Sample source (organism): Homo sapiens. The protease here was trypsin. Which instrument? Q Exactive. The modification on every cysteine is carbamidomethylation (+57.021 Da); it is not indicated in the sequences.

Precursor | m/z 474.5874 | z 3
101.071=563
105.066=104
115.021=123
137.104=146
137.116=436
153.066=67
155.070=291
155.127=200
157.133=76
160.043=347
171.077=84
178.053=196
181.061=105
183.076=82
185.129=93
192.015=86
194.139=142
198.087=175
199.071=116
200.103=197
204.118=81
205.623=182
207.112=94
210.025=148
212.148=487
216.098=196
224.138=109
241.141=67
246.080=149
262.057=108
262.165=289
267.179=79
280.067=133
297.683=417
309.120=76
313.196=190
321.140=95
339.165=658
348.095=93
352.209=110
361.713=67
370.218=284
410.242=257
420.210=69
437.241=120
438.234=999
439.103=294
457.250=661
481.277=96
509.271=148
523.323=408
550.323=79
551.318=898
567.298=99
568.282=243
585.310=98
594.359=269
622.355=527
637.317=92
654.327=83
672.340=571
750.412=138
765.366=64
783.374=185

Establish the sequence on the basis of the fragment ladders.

The neutral mass of the precursor (m/z 474.5874, 3+) is 1420.740 Da.

y series, C-terminal residue first, counted from water plus a proton (19.018):
y1 155.127: +136.109 = K(+8.01)
y2 212.148: +57.021 = G
y3 313.196: +101.048 = T
y4 370.218: +57.022 = G
y5 457.250: +87.032 = S
y6 585.310: +128.060 = Q
y7 672.340: +87.030 = S
Going from the last y ion to the whole peptide (MH+): 749.41 = residues left unassigned

b fragments, read from the N-terminus, starting with one proton (1.007):
b 224.138: +223.131 = residues left unassigned
b 339.165: +115.027 = D
b 438.234: +99.069 = V
b 551.318: +113.084 = L/I
b 622.355: +71.037 = A
b 750.412: +128.057 = Q

These singly charged ions give only part of the sequence: [gap 223.131]DVLAQSQSGTGK(+8). Leu and Ile weigh the same, so both are written L.

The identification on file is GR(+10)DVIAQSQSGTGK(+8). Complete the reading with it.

223.131 Da is GR(+10), whose residues add up to 223.131.
Peptide mass: 1420.739 Da (calculated).

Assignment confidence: very high
Assigned peaks: 101.071 -> immonium Q; 137.116 -> y1-H2O; 155.127 -> y1; 157.133 -> IA-CO internal; 185.129 -> IA internal; 194.139 -> y2-H2O; 198.087 -> QS-H2O internal; 200.103 -> AQ internal; 207.112 -> b2-NH3; 212.148 -> y2; 216.098 -> QS internal; 224.138 -> b2; 313.196 -> y3; 339.165 -> b3; 352.209 -> y4-H2O; 370.218 -> y4; 410.242 -> a4; 438.234 -> b4; 457.250 -> y5; 523.323 -> a5; 551.318 -> b5; 567.298 -> y6-H2O; 568.282 -> y6-NH3; 585.310 -> y6; 594.359 -> a6; 622.355 -> b6; 654.327 -> y7-H2O; 672.340 -> y7; 750.412 -> b7; 783.374 -> y8-NH3